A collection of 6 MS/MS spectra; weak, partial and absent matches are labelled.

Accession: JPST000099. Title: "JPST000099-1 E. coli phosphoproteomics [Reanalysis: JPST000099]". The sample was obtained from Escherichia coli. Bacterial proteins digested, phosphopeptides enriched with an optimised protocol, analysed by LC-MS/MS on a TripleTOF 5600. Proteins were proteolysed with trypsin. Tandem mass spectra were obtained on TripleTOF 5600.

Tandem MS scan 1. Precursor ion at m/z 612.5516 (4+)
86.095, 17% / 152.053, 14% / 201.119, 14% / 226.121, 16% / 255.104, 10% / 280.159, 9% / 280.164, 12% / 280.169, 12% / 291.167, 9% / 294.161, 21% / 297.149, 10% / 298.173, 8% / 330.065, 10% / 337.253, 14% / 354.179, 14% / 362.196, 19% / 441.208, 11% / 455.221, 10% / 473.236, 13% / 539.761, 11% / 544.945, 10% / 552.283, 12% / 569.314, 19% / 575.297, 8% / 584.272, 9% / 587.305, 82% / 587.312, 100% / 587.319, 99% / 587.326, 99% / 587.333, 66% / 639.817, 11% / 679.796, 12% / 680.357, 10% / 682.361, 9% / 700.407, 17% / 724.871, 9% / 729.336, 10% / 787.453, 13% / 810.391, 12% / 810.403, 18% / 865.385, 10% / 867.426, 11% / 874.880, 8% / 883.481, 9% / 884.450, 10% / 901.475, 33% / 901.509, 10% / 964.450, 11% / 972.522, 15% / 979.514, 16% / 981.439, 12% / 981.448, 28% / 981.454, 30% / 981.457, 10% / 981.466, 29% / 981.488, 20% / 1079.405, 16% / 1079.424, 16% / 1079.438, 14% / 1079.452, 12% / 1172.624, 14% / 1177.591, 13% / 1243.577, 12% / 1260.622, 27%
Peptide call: S[Phospho]QTVHFQGNPVTVANSIPQAGSK
Est. probability: 0.90
Alternatives: SQT[Phospho]VHFQGNPVTVANSIPQAGSK (confidence 0.10)
Ion assignments (top candidate): 587.312: y6, 901.475: y9, 981.454: b9-H3PO4, 294.161: y6(2+), 569.314: y6-H2O, 362.196: y4, 700.407: y7, 86.095: imm(L/I), 1079.424: b9, 972.522: y10, 1172.624: y12, 354.179: int. PQAG, 1177.591: b11-H3PO4, 473.236: y5-NH3, 810.391: b7-H3PO4, 679.796: b12-H2O(2+), 867.426: b8-H3PO4, 539.761: b10-H3PO4(2+), 441.208: int. PQAGS, 639.817: b12-H3PO4(2+), 729.336: b13-H2O(2+), 884.450: y9-NH3, 865.385: b16-H2O(2+), 291.167: y3, 724.871: b14-H3PO4(2+)

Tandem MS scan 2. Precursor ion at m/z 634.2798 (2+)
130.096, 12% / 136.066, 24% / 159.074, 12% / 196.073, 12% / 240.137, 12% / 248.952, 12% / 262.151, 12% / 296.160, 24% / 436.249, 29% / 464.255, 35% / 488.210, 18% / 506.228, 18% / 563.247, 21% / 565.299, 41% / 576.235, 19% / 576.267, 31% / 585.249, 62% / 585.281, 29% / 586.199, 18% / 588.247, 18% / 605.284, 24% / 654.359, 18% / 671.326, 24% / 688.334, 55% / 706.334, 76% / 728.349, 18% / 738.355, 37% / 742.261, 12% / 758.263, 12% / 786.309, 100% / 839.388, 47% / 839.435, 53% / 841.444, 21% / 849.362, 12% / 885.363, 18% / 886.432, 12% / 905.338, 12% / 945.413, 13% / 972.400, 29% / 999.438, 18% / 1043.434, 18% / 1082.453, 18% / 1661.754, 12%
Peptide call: [Gln->pyro-Glu]-QLASVT[Phospho]VEDSR
Est. probability: 0.75
Alternatives: [Gln->pyro-Glu]-QLAS[Phospho]VTVEDSR (confidence 0.25)
Ion assignments (top candidate): 786.309: y6, 688.334: y6-H3PO4, 565.299: b6-H3PO4, 464.255: b5-H2O, 972.400: y8, 296.160: b3, 605.284: y5, 506.228: y4, 488.210: y4-H2O, 885.363: y7, 1043.434: y9, 262.151: y2

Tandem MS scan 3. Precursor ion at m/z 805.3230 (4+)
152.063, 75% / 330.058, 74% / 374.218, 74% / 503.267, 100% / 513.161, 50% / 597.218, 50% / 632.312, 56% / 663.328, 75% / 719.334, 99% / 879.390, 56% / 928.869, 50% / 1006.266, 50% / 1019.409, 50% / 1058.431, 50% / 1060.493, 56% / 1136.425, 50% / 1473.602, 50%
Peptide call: NASNDGSEGMLGAGTGM[Oxidation]DANGGNGNM[Oxidation]SSEEQAR
Est. probability: 0.45
Alternatives: NASNDGSEGM[Oxidation]LGAGTGMDANGGNGNM[Oxidation]SSEEQAR (confidence 0.10); NASNDGSEGM[Oxidation]LGAGTGM[Oxidation]DANGGNGNMSSEEQAR (confidence 0.05); another sequence or form (confidence 0.40)
Ion assignments (top candidate): 503.267: y4, 719.334: y6, 374.218: y3, 632.312: y5, 928.869: y18(2+), 1058.431: b11-H2O, 1473.602: y30(2+)

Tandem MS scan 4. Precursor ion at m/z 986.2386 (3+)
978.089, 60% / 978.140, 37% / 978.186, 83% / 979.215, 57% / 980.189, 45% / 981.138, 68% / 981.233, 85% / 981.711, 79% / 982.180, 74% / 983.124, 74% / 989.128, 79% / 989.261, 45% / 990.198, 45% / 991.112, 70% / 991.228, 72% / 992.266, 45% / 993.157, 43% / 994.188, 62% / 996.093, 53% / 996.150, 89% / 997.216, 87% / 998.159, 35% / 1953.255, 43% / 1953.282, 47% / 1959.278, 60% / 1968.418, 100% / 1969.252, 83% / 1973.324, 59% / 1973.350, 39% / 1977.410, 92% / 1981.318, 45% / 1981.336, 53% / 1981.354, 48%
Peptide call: unassigned

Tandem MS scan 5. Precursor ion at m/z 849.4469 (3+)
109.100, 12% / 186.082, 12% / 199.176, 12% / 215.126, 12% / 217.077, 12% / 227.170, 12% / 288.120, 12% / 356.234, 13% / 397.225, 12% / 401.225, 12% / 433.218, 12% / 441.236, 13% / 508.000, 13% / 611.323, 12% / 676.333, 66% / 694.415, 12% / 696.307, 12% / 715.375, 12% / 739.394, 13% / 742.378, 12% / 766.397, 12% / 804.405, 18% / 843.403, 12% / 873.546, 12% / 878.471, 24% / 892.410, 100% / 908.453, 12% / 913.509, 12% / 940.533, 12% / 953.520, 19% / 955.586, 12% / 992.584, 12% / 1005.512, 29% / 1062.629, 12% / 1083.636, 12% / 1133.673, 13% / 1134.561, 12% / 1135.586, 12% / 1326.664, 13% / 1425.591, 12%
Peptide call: no reliable match

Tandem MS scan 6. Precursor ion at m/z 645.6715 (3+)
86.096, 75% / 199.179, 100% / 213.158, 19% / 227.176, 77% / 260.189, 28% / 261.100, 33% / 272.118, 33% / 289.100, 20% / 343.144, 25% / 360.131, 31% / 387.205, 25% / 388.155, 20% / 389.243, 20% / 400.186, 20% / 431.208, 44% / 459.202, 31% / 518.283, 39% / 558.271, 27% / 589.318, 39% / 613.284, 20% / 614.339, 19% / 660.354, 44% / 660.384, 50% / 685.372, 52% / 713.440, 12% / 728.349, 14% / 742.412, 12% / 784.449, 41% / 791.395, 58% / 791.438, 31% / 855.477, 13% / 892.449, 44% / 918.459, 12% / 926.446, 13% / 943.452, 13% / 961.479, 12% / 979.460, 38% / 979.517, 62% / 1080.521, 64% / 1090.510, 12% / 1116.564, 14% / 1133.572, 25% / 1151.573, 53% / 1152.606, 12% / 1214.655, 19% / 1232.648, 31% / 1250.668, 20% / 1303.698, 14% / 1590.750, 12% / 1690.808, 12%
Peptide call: no confident match